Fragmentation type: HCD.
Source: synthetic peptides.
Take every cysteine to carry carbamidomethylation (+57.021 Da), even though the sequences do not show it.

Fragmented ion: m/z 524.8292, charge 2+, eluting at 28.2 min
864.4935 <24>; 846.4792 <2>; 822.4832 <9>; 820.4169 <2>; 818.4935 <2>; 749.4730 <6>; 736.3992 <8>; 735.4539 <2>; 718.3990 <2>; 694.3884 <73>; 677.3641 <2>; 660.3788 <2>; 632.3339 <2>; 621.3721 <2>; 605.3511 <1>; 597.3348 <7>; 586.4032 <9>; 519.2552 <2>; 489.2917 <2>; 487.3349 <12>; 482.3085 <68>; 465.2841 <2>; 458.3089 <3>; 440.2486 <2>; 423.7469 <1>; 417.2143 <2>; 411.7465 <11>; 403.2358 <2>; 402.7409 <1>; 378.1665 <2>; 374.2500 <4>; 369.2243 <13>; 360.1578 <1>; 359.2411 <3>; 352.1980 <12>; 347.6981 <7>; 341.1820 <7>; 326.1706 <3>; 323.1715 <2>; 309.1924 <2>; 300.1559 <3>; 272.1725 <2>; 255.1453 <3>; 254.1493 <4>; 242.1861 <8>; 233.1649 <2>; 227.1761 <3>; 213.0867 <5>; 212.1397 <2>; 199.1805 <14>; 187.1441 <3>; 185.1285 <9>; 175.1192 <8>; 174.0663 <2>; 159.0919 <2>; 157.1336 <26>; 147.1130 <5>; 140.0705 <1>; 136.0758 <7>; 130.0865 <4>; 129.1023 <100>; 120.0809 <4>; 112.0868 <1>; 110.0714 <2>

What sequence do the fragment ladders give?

A neutral mass of 1047.644 Da follows from the precursor at m/z 524.8292 with charge 2+.

The y-ion series, read from the C-terminus, with a start of 19.018 (water plus a proton):
y1 175.1192: +156.1014 = R
y2 272.1725: +97.0533 = P
y3 369.2243: +97.0518 = P
y4 482.3085: +113.0842 = L/I
y5 597.3348: +115.0263 = D
y6 694.3884: +97.0536 = P
y7 822.4832: +128.0948 = K
From the last y ion to the whole peptide (MH+): 226.17 = a mass that would fit L/I + L/I

Result: <gap 226.17>KPDLPPR, incomplete where a mass is shown. Leu and Ile weigh the same, so both are written L.

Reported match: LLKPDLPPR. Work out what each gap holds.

LL weighs 226.168, for the gap of 226.17.
Its calculated mass is 1047.644 Da, and the precursor gives 1047.644.

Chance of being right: 0.99
Ions assigned: imm(R-NH3) = 112.0868; y1 = 175.1192; a2 = 199.1805; internal-PD = 213.0867; b2 = 227.1761; internal-LK = 242.1861; y2-NH3 = 255.1453; y2 = 272.1725; internal-PDL = 326.1706; internal-KPD = 341.1820; y6(2+) = 347.6981; y3-NH3 = 352.1980; y3 = 369.2243; y7-H2O(2+) = 402.7409; y7-NH3(2+) = 403.2358; y7(2+) = 411.7465; y4-NH3 = 465.2841; y4 = 482.3085; y5 = 597.3348; y6-NH3 = 677.3641; y6 = 694.3884; y7 = 822.4832